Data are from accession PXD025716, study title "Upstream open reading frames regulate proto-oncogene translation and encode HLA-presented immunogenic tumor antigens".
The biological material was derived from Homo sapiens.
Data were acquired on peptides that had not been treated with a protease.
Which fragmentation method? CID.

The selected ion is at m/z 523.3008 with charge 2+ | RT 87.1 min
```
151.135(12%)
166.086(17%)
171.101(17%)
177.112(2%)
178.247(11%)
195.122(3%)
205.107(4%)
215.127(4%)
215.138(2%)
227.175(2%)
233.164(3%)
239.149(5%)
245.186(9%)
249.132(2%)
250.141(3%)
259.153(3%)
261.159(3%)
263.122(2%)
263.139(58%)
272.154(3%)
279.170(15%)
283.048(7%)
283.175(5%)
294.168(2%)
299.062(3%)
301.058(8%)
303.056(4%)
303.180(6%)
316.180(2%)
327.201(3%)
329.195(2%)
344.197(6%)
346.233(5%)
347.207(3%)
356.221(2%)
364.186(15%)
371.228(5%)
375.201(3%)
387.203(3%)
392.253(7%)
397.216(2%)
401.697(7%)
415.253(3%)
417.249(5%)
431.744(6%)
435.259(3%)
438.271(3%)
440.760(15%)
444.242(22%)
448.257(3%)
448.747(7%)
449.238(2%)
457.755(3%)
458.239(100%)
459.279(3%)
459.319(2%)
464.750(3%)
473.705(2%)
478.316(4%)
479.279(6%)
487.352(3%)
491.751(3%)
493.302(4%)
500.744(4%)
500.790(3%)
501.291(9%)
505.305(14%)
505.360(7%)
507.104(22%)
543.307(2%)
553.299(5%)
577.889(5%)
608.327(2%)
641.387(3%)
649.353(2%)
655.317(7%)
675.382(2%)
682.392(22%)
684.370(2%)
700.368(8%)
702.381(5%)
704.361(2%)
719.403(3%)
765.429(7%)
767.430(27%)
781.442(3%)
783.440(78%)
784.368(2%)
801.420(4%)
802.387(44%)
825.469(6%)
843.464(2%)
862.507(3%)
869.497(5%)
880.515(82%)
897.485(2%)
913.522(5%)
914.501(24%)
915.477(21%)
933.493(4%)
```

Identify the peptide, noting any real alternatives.
LPQVDTILF 99%

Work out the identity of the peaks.
166.086 y1; 261.159 y2-H2O; 279.170 y2; 392.253 y3; 438.271 b4; 493.302 y4; 553.299 b5; 608.327 y5; 767.430 b7; 862.507 b8-H2O; 880.515 b8; 914.501 y8-H2O; 915.477 y8-NH3

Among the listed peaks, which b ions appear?
b4, b5, b7 and b8.

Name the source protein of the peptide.
Ankyrin repeat and KH domain-containing protein 1 (ANKHD1, Q8IWZ3), residues 896 to 904.

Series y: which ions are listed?
y1, y2, y3, y4 and y5.

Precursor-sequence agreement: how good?
The deviation from the calculated m/z of 523.3001 is +1.4 ppm.